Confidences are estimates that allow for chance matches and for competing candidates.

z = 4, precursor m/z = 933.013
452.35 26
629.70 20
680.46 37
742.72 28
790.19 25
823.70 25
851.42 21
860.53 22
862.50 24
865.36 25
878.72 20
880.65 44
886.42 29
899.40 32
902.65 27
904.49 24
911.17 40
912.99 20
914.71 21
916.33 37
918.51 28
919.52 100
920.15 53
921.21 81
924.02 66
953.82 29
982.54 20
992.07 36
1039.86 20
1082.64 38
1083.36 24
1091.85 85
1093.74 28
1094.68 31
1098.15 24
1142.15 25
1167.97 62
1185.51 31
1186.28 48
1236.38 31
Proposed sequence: [+304.2071]-VEEQEPELTSTPNFVVEVIK[+304.2071]NDDGK[+304.2071] - 0.90
Formula: C146[13C]21H269N33[15N]6O55 | Theoretical neutral mass: 3727.9978 Da | Cleavages seen: 7 of 24 | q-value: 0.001 | From protein: Complement component 1 Q subcomponent-binding protein, mitochondrial (C1QBP, Q07021) | Protein's organism: Homo sapiens | Residues whose order the peaks leave open: V1-E5, P6-E7, P12-F14, V15-K25
Peak annotations:
862.50,y18+++
919.52,b5+
953.82,b14++
1091.85,y14++
1142.15,y15++
1185.51,y16++
1236.38,y17++

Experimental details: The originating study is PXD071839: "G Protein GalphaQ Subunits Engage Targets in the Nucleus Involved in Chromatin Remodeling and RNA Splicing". The origin of the sample is Homo sapiens. Biotin labeling (500 µM, 1 h), streptavidin pulldown, on-bead trypsin digestion, TMT10plex labeling, high-pH reversed-phase fractionation into 8 fractions; nano-LC C18 on Orbitrap Fusion with multinotch SPS-MS3; Proteome Discoverer 2.4. Sample details: strain: HEK293A; material: cells; extract: streptavidin pulldown of biotinylated proteins; multiplexed conditions: Galphaq(Q209L)-TurboID, Galphaq(wild type)-TurboID, TurboID-CaaX control. Peptides were produced with trypsin as the protease. These are CID spectra acquired on Orbitrap Fusion. Fragment masses are of low resolution, good to about 0.5 m/z.